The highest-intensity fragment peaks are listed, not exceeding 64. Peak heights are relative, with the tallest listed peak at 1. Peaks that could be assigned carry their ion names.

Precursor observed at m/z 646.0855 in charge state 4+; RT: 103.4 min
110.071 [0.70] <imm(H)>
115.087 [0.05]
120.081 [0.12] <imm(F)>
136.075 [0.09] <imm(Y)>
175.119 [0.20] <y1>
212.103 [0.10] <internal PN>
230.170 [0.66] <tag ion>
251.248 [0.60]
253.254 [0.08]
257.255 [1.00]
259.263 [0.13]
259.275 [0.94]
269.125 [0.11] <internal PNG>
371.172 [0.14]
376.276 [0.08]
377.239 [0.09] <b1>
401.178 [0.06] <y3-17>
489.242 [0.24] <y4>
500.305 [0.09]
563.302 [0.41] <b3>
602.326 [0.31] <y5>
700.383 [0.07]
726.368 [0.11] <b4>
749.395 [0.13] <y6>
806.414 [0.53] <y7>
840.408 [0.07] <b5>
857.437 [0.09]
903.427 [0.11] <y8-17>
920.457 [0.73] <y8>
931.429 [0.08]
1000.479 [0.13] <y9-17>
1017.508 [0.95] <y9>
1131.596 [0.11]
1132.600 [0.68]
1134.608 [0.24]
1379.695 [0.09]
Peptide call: [TMT6plex]-FADYNK[TMT6plex]ETHPNGFLANER [99%]
Chemical formula: C110[13C]8H175N29[15N]2O34
Mass error: +0.1 ppm
Explained intensity: 57%
Species: Mytilus galloprovincialis

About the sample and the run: The analysed material came from Mytilus galloprovincialis. Experimental condition: run type: fraction series; material: gills; mixed conditions: control, solvent control (acetone) and TDCPP 10 µg/L at 7 and 28 days; extract: high pH reversed-phase peptide fraction; fraction: fraction 5. Protease: trypsin. Instrument | LTQ Orbitrap Elite.